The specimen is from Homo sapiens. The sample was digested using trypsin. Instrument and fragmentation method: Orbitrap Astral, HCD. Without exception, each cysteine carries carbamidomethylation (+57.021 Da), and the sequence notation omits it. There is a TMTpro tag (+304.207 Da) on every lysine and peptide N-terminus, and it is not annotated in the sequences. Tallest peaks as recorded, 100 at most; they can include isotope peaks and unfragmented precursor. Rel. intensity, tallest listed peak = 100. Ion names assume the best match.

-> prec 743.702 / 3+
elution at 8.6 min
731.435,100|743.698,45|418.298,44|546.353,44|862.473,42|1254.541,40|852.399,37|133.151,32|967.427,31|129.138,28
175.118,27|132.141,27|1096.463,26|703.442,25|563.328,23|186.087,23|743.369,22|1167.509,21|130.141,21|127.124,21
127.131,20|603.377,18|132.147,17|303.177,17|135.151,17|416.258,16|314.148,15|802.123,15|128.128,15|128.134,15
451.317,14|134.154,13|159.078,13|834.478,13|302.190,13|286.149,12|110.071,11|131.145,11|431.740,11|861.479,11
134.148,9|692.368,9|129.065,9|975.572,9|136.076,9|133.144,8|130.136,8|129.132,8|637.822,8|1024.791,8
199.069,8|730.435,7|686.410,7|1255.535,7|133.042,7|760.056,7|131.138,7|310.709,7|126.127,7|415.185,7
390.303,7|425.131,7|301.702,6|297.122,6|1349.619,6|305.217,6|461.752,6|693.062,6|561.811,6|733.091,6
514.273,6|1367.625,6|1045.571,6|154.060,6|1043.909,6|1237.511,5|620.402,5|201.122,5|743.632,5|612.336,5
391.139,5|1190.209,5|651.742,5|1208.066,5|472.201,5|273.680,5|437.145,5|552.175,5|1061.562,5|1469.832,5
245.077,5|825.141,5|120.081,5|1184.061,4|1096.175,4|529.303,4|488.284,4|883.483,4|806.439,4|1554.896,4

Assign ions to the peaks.
immonium F	120.081
tag reporter	126.127
tag reporter	127.124
tag reporter	127.131
tag reporter	128.128
tag reporter	128.134
tag reporter	129.132
tag reporter	129.138
tag reporter	130.136
tag reporter	130.141
tag reporter	131.138
tag reporter	131.145
tag reporter	132.141
tag reporter	132.147
immonium C(cam)	133.042
tag reporter	133.144
tag reporter	133.151
tag reporter	134.148
tag reporter	134.154
tag reporter	135.151
y1+	175.118
QG internal	186.087
IS internal	201.122
ED internal	245.077
y2-NH3+	286.149
y2+	303.177
a1+	390.303
y3+	416.258
b1+	418.298
CEF internal	437.145
b2+	546.353
DCEF internal	552.175
y4+	563.328
b3+	603.377
y5+	692.368
a4+	703.442
b4+	731.435
precursor+++	743.698
a5+	834.478
y6+	852.399
b5+	862.473
y7+	967.427
b6+	975.572
b7-NH3+	1045.571
y8+	1096.463
y9+	1167.509
y10-NH3+	1237.511
y10+	1254.541
y10+ isotope	1255.535
y11-H2O+	1349.619
y11+	1367.625

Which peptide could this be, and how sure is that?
{"LQGQMISAEDCEFIQR": "99%"}

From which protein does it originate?
V-type proton ATPase subunit H (ATP6V1H, Q9UI12), residues 37 to 52.